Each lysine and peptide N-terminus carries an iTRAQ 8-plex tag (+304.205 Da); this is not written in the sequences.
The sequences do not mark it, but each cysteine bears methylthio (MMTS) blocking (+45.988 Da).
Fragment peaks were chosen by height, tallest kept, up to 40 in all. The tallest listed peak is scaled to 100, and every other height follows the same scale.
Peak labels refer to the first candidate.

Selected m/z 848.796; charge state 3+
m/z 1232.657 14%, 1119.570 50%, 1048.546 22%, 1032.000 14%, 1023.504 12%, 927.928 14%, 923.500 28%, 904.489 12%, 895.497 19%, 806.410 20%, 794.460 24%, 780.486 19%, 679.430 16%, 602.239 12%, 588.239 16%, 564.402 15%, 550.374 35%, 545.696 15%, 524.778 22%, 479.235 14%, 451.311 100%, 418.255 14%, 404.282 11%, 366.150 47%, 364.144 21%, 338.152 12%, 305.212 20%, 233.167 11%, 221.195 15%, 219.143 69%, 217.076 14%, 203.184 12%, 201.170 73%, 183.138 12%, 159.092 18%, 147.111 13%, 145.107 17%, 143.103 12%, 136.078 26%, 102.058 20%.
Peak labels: y1 (451.31); y2 (564.40); y3 (679.43); y4 (794.46); y5 (923.50); b5 (806.41); b7 (1048.55); b8 (1119.57); b9 (1232.66); y13-NH3++ (904.49); cleaved tag (305.21)
ID: GVEESLEALQFLEN[Deamidated]DLK picked at isotope +1
Reliability: 0.90
Other candidates: n/a
Modified residues: deamidation on N14
Calculated monoisotopic mass: 2542.3628 Da
Explained intensity: 35%
Cleavages seen: 9 of 16
From protein: glutathione transferase (Lalb_Chr03g0042741, A0A6A5PFW6)
Precursor neutral mass: 2543.366 Da (M+1 peak)
Order not fixed by the main ion series: G1-S5, L6-E7, Q10-L12

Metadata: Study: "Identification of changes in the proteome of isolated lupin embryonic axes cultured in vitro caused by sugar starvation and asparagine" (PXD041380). The study's record names Lupinus albus and Lupinus mutabilis. Sample conditions: material: embryonic axes; time: 96 h in vitro culture; medium: Heller medium. The digest was prepared with trypsin. Instrument used: Q Exactive.